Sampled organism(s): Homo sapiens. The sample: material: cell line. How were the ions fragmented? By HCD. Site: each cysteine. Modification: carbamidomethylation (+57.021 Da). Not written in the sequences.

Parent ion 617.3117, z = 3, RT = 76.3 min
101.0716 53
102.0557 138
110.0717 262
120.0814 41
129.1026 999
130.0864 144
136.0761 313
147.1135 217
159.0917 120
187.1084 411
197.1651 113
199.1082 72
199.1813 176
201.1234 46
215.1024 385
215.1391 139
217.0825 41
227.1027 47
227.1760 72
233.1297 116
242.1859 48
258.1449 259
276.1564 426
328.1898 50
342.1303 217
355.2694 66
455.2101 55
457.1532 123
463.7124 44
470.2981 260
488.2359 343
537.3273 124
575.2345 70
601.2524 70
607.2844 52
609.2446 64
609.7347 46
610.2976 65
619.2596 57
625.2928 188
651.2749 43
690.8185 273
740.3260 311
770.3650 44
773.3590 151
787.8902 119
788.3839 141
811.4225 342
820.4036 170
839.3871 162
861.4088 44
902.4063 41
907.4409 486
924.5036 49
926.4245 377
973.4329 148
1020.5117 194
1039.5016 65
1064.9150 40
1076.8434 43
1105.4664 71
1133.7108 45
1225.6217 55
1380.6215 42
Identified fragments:
mz,ion
147.1135,y_1 +K
276.1564,y_2 +E
488.2359,y_4 +PD
625.2928,y_5 +H
740.3260,y_6 +D
839.3871,y_7 +V
926.4245,y_8 +S
463.7124,y_8(2+)
1039.5016,y_9 +I
1380.6215,y_12 +PED
690.8185,y_12(2+)
861.4088,y_15(2+) +LLD
242.1859,b_2 +KL
355.2694,b_3 +L
470.2981,b_4 +D
811.4225,b_7 +PED
924.5036,b_8 +I
1225.6217,b_11 +SVD
787.8902,b_14(2+) +HPD
129.1026,y_1-H2O
130.0864,y_1-NH3
258.1449,y_2-H2O
607.2844,y_5-H2O
455.2101,y_8-NH3(2+)
187.1084,internal-SV
199.1082,internal-PE-CO
199.1813,internal-LL-CO
201.1234,internal-IS
215.1024,internal-VD
227.1027,internal-PE
227.1760,internal-LL
342.1303,internal-DPE
457.1532,internal-DPED
102.0557,immonium E
110.0717,immonium H
Best match: KLLDPEDISVDHPDEK
Probability: 99%
Modifications: none | Calculated mass: 1848.9105 Da | Error: +1.5 ppm | Share of listed intensity explained: 69% | Bonds covered: 12 of 15 | Organism: Homo sapiens | Stretches of unproven order: P5-D7, P13-D14